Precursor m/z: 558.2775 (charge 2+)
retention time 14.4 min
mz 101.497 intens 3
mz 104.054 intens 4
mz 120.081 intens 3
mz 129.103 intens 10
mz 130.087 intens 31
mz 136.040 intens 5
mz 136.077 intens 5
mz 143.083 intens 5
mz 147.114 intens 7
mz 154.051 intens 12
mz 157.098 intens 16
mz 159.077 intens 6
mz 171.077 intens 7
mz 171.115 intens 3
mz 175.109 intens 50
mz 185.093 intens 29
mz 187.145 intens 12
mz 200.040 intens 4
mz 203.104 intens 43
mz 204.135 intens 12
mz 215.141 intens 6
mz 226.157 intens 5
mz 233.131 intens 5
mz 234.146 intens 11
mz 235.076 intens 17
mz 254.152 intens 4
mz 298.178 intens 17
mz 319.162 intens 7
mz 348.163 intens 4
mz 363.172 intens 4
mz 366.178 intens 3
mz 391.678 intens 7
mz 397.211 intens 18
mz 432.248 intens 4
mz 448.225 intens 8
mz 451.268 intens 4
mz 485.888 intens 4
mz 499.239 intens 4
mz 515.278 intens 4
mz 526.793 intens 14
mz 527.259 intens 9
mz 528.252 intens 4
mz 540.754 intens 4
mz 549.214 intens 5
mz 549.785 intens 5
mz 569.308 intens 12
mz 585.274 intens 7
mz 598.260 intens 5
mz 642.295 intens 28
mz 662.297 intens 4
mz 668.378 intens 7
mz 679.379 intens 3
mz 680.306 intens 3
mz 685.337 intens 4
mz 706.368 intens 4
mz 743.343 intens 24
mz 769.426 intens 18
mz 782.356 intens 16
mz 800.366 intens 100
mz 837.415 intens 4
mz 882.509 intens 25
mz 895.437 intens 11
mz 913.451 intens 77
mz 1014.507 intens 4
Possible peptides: {"TTLGTGGMYSK": 0.99}
Modifications: none
Matched intensity: 68%
Backbone bonds with an ion: 10 of 10
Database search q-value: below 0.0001
Protein: Glutamate 5-kinase (proB, A0A4P6HXC3)
Measured neutral mass: 1114.540 Da
Residues whose order the peaks leave open: none
Peak identities:
ion	m/z
y8	800.366
y9	913.451
a2	175.109
b2	203.104
y1-NH3	130.087
b2-H2O	185.093
y6	642.295
y7	743.343
y3	397.211
b3-H2O	298.178
y8-H2O	782.356
internal-TL-CO	187.145
y9-H2O	895.437
y2	234.146
y1-H2O	129.103
y9-H2O++	448.225
y5	585.274
y1	147.114
y8-H2O++	391.678
internal-GT	159.077
internal-TL	215.141
Imm-Y	136.077
y4	528.252
y10-NH3++	499.239
Imm-M	104.054
y7-H2O++	363.172
y10	1014.507
internal-LG	171.115
Probable second peptide in the scan: SM[+15.9949]LTVHIDGK (2+), giving y2 204.135, b2 235.076, y3 319.162, b3 348.163, y4 432.248, y5 569.308, y6 668.378, b6 685.337, y7 769.426, y8 882.509

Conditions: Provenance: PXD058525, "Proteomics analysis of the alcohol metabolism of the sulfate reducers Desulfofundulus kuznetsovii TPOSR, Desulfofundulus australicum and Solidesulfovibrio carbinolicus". Experimental condition: material: cells; genotype: wild type; treatment: electron donor: ethanol; dose: 20 mM; medium: sulfate basal medium with cobalt and vitamin B12; time: mid-exponential phase. The peptides come from proteins digested with trypsin. Mass spectrometer Orbitrap Exploris 480, fragmentation HCD.